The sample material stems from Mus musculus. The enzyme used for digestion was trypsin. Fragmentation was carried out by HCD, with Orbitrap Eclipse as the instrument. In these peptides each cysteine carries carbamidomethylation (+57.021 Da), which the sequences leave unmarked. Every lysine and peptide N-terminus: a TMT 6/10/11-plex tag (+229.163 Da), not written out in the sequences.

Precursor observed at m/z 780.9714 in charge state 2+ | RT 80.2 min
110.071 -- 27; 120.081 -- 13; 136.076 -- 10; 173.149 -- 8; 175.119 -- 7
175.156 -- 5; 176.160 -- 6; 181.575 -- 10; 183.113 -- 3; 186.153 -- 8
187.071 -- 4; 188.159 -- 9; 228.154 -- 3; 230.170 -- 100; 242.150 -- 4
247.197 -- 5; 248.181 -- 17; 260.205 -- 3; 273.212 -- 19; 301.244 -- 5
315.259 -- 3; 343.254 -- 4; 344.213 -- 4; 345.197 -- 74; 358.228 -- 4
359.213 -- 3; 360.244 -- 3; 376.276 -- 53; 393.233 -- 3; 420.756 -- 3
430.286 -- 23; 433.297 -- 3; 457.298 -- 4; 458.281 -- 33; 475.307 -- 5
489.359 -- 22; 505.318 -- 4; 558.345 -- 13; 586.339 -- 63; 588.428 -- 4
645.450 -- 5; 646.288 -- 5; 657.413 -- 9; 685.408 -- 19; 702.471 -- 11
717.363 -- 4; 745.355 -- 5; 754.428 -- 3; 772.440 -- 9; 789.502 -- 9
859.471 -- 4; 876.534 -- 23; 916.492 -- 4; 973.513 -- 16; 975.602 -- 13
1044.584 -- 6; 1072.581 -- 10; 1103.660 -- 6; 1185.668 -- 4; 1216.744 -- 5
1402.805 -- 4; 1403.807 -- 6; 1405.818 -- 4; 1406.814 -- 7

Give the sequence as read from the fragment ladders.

The precursor, m/z 780.9714 with charge state 2+, has neutral mass 1559.928 Da.

Reading from the C-terminal end, the y series starts at water plus a proton (19.018):
y1 376.276: +357.258 = K(+229.16)
y2 489.359: +113.083 = L/I
y3 588.428: +99.069 = V
y4 645.450: +57.022 = G
y5 702.471: +57.021 = G
y6 789.502: +87.031 = S
y7 876.534: +87.032 = S
y8 975.602: +99.068 = V
y9 1103.660: +128.058 = Q
y10 1216.744: +113.084 = L/I
Between the last y ion and the whole peptide (MH+): 344.19 = D with the terminal +229.16

b series read N-terminus first; origin at a proton (1.007):
b1 345.197: +344.190 = D with the terminal +229.16
b2 458.281: +113.084 = L/I
b3 586.339: +128.058 = Q
b4 685.408: +99.069 = V
b5 772.440: +87.032 = S
b6 859.471: +87.031 = S
b7 916.492: +57.021 = G
b8 973.513: +57.021 = G
b9 1072.581: +99.068 = V
b10 1185.668: +113.087 = L/I
MH+ less water exceeds the last b ion by 357.26, corresponding to K(+229.16)

Match = DIQVSSGGVLK, mass (calc.) = 1559.929 Da. Telling L from I takes more than these masses.

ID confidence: confident, 99%
Fragment matches: 230.17 cleaved tag, 242.15 internal IQ, 345.20 b1, 376.28 y1, 430.29 a2, 458.28 b2, 489.36 y2, 558.35 a3, 586.34 b3, 588.43 y3, 645.45 y4, 657.41 a4, 685.41 b4, 702.47 y5, 754.43 b5-H2O, 772.44 b5, 789.50 y6, 859.47 b6, 876.53 y7, 916.49 b7, 973.51 b8, 975.60 y8, 1044.58 a9, 1072.58 b9, 1103.66 y9, 1185.67 b10, 1216.74 y10